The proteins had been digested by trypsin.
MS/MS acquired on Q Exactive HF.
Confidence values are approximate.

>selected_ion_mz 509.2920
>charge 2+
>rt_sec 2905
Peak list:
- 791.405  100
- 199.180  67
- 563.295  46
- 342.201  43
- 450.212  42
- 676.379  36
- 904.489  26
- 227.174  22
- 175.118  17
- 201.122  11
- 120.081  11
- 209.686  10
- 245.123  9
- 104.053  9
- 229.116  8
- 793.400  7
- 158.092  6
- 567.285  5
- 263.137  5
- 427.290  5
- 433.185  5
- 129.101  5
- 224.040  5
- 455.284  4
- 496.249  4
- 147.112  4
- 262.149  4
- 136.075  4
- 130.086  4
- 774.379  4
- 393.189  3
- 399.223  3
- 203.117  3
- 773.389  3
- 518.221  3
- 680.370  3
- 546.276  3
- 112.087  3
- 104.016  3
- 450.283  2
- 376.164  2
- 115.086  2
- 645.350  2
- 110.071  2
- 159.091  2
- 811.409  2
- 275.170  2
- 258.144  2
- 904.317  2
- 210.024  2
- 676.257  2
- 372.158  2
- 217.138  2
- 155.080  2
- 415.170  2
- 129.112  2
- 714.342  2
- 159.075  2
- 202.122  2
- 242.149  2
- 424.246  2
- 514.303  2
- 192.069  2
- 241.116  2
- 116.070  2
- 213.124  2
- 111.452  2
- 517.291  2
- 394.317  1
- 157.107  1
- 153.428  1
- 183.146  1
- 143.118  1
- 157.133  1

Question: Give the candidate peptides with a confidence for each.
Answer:
#1 ILDILGMSR: 99%

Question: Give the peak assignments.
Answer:
175.118,y1 +R
262.149,y2 +S
393.189,y3 +M
450.212,y4 +G
563.295,y5 +L
676.379,y6 +I
791.405,y7 +D
904.489,y8 +L
227.174,b2 +IL
342.201,b3 +D
455.284,b4 +I
157.107,y1-H2O
158.092,y1-NH3
245.123,y2-NH3
376.164,y3-NH3
433.185,y4-NH3
773.389,y7-H2O
774.379,y7-NH3
199.180,a2
427.290,a4
201.122,internal LD-CO
229.116,internal LD
399.223,internal DILG
104.053,immonium M
112.087,immonium R-NH3
129.112,immonium R

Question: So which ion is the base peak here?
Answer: mz=791.405; ion=y7; description=the last 7 residues (DILGMSR), charge 1+